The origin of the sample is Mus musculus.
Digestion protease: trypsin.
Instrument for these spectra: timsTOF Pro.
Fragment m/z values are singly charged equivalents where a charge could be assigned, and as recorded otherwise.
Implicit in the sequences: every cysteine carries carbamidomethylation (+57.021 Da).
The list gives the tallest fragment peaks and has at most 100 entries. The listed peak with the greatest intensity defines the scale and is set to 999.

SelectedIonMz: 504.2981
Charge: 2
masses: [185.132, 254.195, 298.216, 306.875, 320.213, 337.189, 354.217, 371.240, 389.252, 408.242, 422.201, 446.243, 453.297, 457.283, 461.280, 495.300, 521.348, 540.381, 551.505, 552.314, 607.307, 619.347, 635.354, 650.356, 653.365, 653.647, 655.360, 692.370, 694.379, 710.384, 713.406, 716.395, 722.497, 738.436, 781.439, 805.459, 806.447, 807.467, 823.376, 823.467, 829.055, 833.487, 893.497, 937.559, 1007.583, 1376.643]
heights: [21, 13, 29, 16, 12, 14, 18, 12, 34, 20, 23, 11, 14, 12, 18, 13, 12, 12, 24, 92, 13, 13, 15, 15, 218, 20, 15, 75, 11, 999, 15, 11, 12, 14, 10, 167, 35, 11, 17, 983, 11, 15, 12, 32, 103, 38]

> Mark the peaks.
y2	389.252
y3	552.314
y4	653.365
y5	710.384
y6	823.467
b2	185.132
b3	298.216
b6	619.347
b7	833.487
y2-H2O	371.240
y4-H2O	635.354
y5-H2O	692.370
y6-H2O	805.459
y6-NH3	806.447
b7-H2O 2+	408.242
precursor-H2O 2+	495.300

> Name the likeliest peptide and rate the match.
ALLGTYK[hydroxyisobutyryl]R
Reliability: 90%

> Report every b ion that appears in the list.
b2, b3, b6 and b7.

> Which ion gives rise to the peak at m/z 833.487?
What appears at m/z 833.487 is b7, namely the first 7 residues (ALLGTYK), charge 1+.

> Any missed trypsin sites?
None.